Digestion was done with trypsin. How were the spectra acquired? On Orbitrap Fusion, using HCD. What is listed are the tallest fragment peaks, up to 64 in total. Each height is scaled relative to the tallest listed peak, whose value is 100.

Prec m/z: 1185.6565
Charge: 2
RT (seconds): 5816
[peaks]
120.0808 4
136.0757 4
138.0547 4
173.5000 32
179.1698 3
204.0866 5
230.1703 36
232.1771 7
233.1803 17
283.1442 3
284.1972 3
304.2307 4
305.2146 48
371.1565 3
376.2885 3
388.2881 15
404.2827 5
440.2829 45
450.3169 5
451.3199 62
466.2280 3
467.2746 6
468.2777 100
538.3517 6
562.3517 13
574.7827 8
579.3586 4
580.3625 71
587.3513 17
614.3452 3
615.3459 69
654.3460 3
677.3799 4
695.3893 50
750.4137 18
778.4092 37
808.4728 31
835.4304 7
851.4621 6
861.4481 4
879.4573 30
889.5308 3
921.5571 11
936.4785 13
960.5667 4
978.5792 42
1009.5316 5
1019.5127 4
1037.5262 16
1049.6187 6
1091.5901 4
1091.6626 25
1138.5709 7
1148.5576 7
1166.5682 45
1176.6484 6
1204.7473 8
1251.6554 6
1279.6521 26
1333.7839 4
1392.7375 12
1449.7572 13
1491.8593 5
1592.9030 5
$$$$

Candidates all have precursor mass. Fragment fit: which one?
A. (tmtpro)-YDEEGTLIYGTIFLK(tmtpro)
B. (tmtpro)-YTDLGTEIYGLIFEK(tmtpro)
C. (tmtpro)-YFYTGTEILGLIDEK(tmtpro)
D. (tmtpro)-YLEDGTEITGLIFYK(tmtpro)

Pick C, (tmtpro)-YFYTGTEILGLIDEK(tmtpro). Totals of matched b and y ions: 2 for A, 4 for B, 21 for C and 2 for D.

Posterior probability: 0.99
Peak assignments:
F immonium: 120.0808
Y immonium: 136.0757
int ILG: 284.1972
intact tag: 305.2146
a1: 440.2829
y1: 451.3199
b1: 468.2777
y2-H2O: 562.3517
y2: 580.3625
a2: 587.3513
b2: 615.3459
y3-H2O: 677.3799
y3: 695.3893
a3: 750.4137
b3: 778.4092
y4: 808.4728
a4: 851.4621
b4-H2O: 861.4481
b4: 879.4573
y5: 921.5571
b5: 936.4785
y6-H2O: 960.5667
y6: 978.5792
a6: 1009.5316
b6-H2O: 1019.5127
b6: 1037.5262
y7: 1091.6626
a7: 1138.5709
b7-H2O: 1148.5576
b7: 1166.5682
precursor-H2O++: 1176.6484
y8: 1204.7473
a8: 1251.6554
b8: 1279.6521
y9: 1333.7839
b9: 1392.7375
b10: 1449.7572
y11: 1491.8593
y12: 1592.9030